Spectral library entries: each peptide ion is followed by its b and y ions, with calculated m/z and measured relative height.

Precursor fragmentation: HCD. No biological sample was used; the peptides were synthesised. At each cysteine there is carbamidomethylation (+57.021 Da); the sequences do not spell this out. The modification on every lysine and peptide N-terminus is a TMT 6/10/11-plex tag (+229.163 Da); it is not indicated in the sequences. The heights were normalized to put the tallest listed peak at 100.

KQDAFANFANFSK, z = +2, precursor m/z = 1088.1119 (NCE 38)
376.276 (43) [y_1]
463.308 (48) [y_2]
560.332 (7) [b_6^2]
587.428 (46) [b_1]
610.376 (27) [y_3]
617.353 (23) [b_7^2]
690.887 (11) [b_8^2]
715.487 (18) [b_2]
724.419 (28) [y_4]
726.406 (12) [b_9^2]
783.427 (9) [b_10^2]
795.456 (22) [y_5]
830.514 (100) [b_3]
856.962 (2) [b_11^2]
901.551 (22) [b_4]
942.525 (14) [y_6]
1048.619 (21) [b_5]
1056.568 (10) [y_7]
1119.656 (14) [b_6]
1127.605 (11) [y_8]
1233.699 (26) [b_7]
1274.673 (7) [y_9]
1345.710 (15) [y_10]
1380.768 (10) [b_8]
1451.805 (6) [b_9]
1460.737 (4) [y_11]
1565.848 (8) [b_10]
1712.916 (3) [b_11]

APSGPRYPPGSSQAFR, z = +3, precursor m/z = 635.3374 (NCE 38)
175.119 (59) [y_1]
301.207 (60) [b_1]
322.187 (4) [y_2]
393.224 (5) [y_3]
398.237 (100) [b_6^2]
425.214 (19) [y_8^2]
473.741 (54) [y_9^2]
479.769 (24) [b_7^2]
485.292 (14) [b_3]
521.283 (2) [y_4]
528.295 (8) [b_8^2]
542.314 (40) [b_4]
605.333 (18) [b_10^2]
608.315 (7) [y_5]
633.323 (2) [y_11^2]
648.849 (19) [b_11^2]
681.849 (5) [y_12^2]
692.365 (18) [b_12^2]
695.347 (5) [y_6]
710.360 (6) [y_13^2]
752.369 (12) [y_7]
753.876 (6) [y_14^2]
756.394 (43) [b_13^2]
791.912 (27) [b_14^2]
802.402 (71) [y_15^2]
849.421 (53) [y_8]
865.447 (16) [b_15^2]
946.474 (74) [y_9]
1109.537 (17) [y_10]

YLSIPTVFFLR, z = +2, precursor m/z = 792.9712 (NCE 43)
175.119 (73) [y_1]
288.203 (9) [y_2]
393.234 (80) [b_1]
435.271 (8) [y_3]
506.318 (48) [b_2]
582.340 (10) [y_4]
593.350 (100) [b_3]
681.408 (7) [y_5]
706.434 (78) [b_4]
782.456 (5) [y_6]
879.509 (54) [y_7]
904.534 (26) [b_6]
992.593 (10) [y_8]
1003.603 (11) [b_7]
1079.625 (26) [y_9]
1150.671 (4) [b_8]
1192.709 (27) [y_10]
1410.823 (4) [b_10]

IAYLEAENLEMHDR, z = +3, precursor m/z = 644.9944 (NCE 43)
175.119 (59) [y_1]
214.106 (5) [y_3^2]
279.626 (1) [y_4^2]
290.146 (14) [y_2]
343.254 (40) [b_1]
414.291 (91) [b_2]
427.205 (16) [y_3]
558.245 (24) [y_4]
577.355 (100) [b_3]
687.288 (14) [y_5]
690.439 (36) [b_4]
819.481 (30) [b_5]
890.518 (8) [b_6]
914.415 (6) [y_7]
1019.561 (3) [b_7]
1043.458 (2) [y_8]
1114.495 (2) [y_9]
1133.604 (1) [b_8]